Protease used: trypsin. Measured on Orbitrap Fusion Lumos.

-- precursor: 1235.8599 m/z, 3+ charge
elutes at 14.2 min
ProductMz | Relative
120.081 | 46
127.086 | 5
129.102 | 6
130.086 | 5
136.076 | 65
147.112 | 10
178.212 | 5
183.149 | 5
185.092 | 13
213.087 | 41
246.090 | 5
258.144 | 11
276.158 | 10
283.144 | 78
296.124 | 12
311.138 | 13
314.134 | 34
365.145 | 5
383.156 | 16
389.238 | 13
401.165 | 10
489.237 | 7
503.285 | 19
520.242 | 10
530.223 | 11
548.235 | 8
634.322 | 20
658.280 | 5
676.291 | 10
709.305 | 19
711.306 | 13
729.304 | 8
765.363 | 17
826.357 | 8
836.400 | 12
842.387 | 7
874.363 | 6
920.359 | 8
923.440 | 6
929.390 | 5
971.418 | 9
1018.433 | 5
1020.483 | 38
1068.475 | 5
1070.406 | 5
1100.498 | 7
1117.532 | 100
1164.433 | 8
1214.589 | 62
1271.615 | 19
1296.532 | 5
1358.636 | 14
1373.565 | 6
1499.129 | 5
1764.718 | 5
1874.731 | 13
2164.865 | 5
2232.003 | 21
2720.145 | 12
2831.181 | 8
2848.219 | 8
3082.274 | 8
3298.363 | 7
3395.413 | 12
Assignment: FYPDTSFQEDEDYRDFEYSGPPPSAMMNLEK
Assignment confidence: 0.99
Also possible: none found
Modifications: none
Molecular formula: C165H229N37O57S2
Calculated monoisotopic mass: 3704.5599 Da
Intensity explained: 80%
Bonds covered: 20 of 30
Measured neutral mass: 3704.558 Da
Explained peaks: immonium F at 120.08, y(1)-H2O at 129.10, y(1)-NH3 at 130.09, immonium Y at 136.08, y(1) at 147.11, int PS at 185.09, int PD at 213.09, int MN at 246.09, y(2)-H2O at 258.14, y(2) at 276.16, a(2) at 283.14, int PDT-H2O at 296.12, b(2) at 311.14, int PDT at 314.13, y(3) at 389.24, int PDTS at 401.17, y(4) at 503.29, int PDTSF at 548.24, y(5) at 634.32, int PDTSFQ at 676.29, b(6) at 711.31, y(6) at 765.36, y(7) at 836.40, y(8) at 923.44, y(9) at 1020.48, y(10)-NH3 at 1100.50, y(10) at 1117.53, y(11) at 1214.59, y(12) at 1271.62, y(13) at 1358.64, y(19) at 2232.00, y(23) at 2720.15, y(24)-NH3 at 2831.18, y(24) at 2848.22, y(26) at 3082.27, y(28) at 3298.36, y(29) at 3395.41